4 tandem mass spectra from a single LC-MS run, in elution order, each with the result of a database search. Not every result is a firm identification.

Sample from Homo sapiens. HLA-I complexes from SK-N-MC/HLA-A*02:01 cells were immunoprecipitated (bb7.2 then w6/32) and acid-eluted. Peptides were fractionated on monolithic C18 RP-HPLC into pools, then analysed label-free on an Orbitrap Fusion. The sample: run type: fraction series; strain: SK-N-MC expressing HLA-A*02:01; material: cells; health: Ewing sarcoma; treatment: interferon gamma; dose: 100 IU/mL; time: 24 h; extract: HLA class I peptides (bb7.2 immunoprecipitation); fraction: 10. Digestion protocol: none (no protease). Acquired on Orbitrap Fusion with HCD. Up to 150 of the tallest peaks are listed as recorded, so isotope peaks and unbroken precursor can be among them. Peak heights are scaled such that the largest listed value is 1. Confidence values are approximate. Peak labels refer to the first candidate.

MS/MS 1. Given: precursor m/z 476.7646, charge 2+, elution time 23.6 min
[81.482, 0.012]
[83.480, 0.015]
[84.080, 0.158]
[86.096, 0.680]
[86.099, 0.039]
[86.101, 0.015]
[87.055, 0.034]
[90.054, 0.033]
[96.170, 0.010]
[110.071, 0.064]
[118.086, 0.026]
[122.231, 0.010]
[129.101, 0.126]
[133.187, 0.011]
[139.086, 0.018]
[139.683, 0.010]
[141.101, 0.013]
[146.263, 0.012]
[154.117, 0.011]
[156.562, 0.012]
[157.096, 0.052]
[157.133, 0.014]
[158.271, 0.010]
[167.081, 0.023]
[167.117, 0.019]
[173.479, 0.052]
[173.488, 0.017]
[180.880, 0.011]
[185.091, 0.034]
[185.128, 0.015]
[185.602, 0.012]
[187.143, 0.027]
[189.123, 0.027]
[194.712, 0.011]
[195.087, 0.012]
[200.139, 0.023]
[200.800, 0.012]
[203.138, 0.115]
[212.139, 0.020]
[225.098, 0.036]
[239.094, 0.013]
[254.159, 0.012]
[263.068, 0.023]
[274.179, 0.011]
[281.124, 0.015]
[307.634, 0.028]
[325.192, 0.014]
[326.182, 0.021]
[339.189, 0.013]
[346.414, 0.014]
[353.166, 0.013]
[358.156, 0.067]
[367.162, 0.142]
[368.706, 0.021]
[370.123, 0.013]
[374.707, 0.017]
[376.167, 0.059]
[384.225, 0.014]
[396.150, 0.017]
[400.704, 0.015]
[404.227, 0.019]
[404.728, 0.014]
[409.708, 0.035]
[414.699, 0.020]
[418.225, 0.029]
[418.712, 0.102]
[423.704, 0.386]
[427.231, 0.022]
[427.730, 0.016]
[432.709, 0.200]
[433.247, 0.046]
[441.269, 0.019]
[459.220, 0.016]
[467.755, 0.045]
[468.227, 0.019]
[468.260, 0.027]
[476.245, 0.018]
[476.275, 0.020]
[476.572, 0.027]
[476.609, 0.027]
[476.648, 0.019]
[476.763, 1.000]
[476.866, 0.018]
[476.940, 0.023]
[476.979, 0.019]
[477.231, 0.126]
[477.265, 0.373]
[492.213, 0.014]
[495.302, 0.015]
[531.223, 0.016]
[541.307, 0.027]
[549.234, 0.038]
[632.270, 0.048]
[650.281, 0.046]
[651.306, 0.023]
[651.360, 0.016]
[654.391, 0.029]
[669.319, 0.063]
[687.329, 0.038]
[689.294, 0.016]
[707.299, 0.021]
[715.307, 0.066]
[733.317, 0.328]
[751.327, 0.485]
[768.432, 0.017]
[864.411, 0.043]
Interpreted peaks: imm K-NH3 (84.080) | imm L/I (86.096) | imm N (87.055) | imm H (110.071) | y1 (118.086) | a2 (157.096) | b2-H2O (167.081) | b2 (185.091) | y2 (189.123) | b3-H2O (281.124) | y3 (326.182) | b8-NH3 2+ (409.708) | b8 2+ (418.225) | y8 2+ (433.247) | parent-H2O 2+ (467.755) | parent-H2O 2+ isotope (468.260) | parent 2+ (476.763) | y5 (541.307) | y6 (654.391) | y7 (768.432)
Sequences that fit:
  SPNLKSHAV	probable, 90%
Likely interfering peptide: KM(+15.99)DGTTTIA (2+, m/z 477.23): y1 (90.054) | y2 (203.138) | b5 (549.234) | b6 (650.281) | b7 (751.327) | b8 (864.411)

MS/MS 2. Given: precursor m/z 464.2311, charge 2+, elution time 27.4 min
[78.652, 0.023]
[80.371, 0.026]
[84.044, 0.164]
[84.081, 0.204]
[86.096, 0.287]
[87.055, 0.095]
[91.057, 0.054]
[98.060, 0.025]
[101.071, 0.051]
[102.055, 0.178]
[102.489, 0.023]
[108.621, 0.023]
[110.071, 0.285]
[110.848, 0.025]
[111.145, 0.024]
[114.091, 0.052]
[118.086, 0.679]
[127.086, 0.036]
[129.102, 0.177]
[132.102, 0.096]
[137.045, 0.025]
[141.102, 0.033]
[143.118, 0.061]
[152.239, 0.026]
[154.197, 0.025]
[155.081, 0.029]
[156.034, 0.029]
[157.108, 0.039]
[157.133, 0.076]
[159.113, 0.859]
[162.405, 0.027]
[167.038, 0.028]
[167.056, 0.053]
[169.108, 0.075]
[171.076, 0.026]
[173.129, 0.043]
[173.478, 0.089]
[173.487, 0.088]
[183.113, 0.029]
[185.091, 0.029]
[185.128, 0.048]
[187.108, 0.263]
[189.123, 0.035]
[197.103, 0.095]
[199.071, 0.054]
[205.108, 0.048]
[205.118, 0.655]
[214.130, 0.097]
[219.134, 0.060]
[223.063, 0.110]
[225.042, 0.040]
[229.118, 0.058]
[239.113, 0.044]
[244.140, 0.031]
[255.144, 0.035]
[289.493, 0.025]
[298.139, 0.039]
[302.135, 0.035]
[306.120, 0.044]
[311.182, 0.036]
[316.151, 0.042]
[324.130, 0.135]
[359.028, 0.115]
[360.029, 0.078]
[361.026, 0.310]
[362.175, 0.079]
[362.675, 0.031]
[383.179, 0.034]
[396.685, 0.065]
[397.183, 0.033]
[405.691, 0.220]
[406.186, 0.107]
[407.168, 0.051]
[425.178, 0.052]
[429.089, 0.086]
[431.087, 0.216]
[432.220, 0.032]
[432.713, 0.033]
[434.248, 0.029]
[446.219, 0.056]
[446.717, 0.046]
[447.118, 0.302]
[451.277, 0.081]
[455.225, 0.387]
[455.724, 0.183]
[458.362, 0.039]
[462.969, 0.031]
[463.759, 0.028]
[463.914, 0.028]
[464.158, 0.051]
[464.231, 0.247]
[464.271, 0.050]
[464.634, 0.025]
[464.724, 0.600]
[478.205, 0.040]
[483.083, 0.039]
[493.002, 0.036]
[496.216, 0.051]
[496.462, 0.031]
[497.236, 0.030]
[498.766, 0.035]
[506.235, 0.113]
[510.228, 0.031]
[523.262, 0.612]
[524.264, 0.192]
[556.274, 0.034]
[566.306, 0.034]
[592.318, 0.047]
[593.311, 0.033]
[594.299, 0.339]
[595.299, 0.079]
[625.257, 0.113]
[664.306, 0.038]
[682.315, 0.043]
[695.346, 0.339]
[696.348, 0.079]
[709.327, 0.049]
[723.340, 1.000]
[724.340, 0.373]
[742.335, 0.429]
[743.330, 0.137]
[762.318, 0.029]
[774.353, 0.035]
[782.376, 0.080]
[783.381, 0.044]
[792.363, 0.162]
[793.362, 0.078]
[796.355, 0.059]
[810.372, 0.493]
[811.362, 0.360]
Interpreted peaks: imm E-H2O (84.044) | imm E (102.055) | y1 (118.086) | int GP-CO (127.086) | int GP (155.081) | y2-H2O (187.108) | b2-NH3 (197.103) | y2 (205.118) | b2 (214.130) | b3 (311.182) | y3-H2O (316.151) | b7 2+ (362.175) | b7 2+ isotope (362.675) | b8-H2O 2+ (396.685) | b8-H2O 2+ isotope (397.183) | b8 2+ (405.691) | parent-H2O 2+ (455.225) | parent-H2O 2+ isotope (455.724) | parent 2+ (464.231) | b5-NH3 (506.235) | b5 (523.262) | b5 isotope (524.264) | a6 (566.306) | b6 (594.299) | b6 isotope (595.299) | a7 (695.346) | a7 isotope (696.348) | b7 (723.340) | b7 isotope (724.340) | a8 (782.376) | a8 isotope (783.381) | b8-H2O (792.363) | b8-H2O isotope (793.362) | b8 (810.372)
Sequences that fit:
  RGPPDAESV	probable, 95%

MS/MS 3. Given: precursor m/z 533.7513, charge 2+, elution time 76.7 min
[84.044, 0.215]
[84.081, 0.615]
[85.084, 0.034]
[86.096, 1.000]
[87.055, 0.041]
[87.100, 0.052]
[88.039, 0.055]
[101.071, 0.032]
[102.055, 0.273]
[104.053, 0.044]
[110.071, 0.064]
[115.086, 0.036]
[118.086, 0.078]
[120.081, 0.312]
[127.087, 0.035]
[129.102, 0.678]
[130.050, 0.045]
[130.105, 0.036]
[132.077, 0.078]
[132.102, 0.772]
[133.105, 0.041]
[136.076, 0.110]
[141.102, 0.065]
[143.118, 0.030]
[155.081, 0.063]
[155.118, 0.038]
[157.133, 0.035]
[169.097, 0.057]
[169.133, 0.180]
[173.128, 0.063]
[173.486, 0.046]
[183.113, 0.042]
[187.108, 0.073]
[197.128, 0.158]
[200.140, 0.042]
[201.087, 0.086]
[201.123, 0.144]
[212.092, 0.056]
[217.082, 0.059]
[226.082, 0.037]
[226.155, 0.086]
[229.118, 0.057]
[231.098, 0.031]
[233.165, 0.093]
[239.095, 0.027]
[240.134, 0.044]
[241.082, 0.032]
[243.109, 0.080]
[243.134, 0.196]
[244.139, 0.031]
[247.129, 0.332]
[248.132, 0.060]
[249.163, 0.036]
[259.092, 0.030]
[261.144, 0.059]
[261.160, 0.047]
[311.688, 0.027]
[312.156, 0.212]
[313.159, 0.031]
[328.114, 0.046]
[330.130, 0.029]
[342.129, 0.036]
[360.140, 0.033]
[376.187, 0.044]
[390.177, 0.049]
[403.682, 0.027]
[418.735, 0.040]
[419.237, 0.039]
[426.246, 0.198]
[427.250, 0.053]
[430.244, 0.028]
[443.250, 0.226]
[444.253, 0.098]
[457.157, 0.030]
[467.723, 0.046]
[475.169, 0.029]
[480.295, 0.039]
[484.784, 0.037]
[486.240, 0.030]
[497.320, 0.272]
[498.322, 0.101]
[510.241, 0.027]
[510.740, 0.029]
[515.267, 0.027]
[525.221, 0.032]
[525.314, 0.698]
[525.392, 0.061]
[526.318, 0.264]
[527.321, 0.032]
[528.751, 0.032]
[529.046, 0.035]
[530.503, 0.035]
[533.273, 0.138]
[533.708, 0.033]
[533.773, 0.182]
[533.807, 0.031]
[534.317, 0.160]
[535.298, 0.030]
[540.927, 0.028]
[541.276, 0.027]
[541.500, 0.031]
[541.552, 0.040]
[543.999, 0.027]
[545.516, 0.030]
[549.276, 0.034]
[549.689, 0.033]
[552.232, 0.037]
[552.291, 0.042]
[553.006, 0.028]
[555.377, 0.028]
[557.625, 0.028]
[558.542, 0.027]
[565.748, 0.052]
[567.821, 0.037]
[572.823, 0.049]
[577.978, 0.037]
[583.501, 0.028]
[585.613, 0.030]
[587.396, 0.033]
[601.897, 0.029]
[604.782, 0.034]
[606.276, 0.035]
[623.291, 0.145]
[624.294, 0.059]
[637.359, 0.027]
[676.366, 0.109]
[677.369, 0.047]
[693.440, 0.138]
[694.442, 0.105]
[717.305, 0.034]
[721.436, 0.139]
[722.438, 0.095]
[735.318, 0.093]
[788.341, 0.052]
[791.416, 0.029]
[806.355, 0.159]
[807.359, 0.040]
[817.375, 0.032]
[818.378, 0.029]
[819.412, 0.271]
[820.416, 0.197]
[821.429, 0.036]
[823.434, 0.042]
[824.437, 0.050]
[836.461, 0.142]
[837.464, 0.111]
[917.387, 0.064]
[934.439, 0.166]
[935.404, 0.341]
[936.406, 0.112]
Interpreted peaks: imm E-H2O (84.044) | imm L/I (86.096) | imm L/I isotope (87.100) | imm D (88.039) | imm E (102.055) | imm F (120.081) | y1 (132.102) | y1 isotope (133.105) | a2 (233.165) | y2-H2O (243.134) | y2-H2O isotope (244.139) | y2 (261.144) | b2 (261.160) | int EEA (330.130) | int TEE-H2O (342.129) | int TEE (360.140) | b3 (376.187) | int DTEE (475.169) | b5 (606.276) | b6-H2O (717.305) | b6 (735.318) | b7-H2O (788.341) | b7 (806.355) | b7 isotope (807.359) | b8-H2O (917.387) | b8 (935.404) | b8 isotope (936.406)
Sequences that fit:
  FLDTEEAEL	probable, 90%

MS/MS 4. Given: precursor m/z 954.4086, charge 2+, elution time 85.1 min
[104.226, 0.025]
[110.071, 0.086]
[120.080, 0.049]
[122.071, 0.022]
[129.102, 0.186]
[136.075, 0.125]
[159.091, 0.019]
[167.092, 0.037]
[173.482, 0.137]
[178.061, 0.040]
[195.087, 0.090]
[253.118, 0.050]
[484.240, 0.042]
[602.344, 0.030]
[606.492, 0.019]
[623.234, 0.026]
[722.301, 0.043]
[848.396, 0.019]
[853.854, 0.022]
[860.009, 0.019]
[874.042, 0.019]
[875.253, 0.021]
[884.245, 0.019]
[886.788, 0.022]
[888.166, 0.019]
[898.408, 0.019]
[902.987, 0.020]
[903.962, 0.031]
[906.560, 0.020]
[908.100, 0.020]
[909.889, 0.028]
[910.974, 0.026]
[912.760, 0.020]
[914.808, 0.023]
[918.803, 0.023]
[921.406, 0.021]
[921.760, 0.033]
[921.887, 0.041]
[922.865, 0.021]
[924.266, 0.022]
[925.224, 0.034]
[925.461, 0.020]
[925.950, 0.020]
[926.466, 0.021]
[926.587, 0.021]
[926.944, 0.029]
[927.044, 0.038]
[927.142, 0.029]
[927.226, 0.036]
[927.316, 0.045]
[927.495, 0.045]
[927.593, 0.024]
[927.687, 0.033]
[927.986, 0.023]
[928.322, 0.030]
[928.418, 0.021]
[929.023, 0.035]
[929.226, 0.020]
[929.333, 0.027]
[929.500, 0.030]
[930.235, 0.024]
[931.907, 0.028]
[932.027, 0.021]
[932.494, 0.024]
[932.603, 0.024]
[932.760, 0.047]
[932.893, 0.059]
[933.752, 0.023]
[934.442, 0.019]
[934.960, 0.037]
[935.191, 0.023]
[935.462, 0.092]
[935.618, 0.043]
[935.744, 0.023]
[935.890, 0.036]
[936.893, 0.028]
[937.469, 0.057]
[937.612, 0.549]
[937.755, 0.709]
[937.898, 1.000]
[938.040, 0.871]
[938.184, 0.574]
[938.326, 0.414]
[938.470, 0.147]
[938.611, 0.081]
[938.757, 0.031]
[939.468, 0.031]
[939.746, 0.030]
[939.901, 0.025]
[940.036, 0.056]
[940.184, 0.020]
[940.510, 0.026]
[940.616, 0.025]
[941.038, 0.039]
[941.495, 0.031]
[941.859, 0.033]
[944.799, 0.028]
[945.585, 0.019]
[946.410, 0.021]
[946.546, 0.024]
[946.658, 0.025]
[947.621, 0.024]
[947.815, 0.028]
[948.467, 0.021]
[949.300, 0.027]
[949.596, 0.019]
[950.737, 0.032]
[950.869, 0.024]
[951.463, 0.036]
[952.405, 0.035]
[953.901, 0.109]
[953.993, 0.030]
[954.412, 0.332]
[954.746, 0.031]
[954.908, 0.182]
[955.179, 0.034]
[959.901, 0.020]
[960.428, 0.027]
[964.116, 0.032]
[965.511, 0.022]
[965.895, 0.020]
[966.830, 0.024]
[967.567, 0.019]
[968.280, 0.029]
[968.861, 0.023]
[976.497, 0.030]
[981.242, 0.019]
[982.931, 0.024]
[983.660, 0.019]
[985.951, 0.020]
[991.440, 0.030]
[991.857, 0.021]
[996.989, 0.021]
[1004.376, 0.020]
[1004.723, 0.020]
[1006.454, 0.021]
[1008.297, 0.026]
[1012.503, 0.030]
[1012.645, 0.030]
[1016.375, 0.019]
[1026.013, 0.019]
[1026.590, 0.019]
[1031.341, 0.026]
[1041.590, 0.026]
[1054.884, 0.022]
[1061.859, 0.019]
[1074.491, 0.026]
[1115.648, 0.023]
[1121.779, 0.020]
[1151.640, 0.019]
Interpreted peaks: no ion series assigned
Sequences that fit: no peptide assigned